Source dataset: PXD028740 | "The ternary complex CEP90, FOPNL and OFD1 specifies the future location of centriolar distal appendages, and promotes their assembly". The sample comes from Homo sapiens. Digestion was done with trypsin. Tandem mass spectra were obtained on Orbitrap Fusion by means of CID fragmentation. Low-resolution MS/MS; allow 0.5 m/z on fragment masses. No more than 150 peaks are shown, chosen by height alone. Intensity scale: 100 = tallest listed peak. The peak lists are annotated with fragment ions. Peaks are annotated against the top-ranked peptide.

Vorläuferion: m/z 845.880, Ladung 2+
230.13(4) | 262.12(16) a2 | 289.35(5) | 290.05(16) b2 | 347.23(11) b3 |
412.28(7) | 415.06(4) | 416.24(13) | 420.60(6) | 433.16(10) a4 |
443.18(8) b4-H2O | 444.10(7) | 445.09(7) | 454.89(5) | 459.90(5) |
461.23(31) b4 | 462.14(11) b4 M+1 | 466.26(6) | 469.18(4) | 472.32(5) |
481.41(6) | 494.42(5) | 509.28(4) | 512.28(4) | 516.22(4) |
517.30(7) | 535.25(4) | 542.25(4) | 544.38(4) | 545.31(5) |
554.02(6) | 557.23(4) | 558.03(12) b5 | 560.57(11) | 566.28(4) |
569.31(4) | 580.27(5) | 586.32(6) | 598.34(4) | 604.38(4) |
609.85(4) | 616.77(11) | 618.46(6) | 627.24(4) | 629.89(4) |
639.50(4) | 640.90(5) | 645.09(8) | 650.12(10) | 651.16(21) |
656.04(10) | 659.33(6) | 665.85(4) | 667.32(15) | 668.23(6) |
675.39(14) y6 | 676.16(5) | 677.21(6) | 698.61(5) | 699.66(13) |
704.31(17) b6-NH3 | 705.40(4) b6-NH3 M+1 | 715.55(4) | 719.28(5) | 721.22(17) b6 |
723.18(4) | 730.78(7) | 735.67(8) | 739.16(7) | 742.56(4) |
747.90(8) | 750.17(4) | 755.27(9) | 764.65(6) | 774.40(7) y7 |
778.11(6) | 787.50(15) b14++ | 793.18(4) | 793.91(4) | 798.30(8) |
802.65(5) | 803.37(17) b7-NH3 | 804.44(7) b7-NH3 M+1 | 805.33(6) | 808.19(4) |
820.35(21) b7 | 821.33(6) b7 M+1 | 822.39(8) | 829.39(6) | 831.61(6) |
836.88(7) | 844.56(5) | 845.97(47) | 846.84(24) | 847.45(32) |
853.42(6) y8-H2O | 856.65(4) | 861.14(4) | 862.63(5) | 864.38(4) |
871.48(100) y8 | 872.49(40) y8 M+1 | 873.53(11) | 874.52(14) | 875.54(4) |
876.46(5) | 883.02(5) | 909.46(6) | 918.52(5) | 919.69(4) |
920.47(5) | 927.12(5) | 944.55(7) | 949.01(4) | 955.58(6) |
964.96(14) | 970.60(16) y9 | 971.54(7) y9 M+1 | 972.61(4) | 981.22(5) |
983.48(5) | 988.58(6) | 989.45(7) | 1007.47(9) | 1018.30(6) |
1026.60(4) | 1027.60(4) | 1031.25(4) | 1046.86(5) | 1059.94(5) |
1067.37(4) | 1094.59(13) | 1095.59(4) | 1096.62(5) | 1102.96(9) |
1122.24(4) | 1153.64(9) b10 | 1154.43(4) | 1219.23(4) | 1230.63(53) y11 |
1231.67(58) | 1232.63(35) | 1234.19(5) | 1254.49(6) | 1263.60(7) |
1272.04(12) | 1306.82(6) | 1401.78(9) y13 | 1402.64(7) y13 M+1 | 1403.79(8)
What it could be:
#1 C(cam)EGNPYVPVHFDASV	99%
Explained intensity: 35%
Protein match: Ribonuclease pancreatic (RNASE1, P61823)
Protein's organism: Bos taurus
Peptide ends: one end was not made by the enzyme
Residues whose order the peaks leave open: C1-E2, F11-S14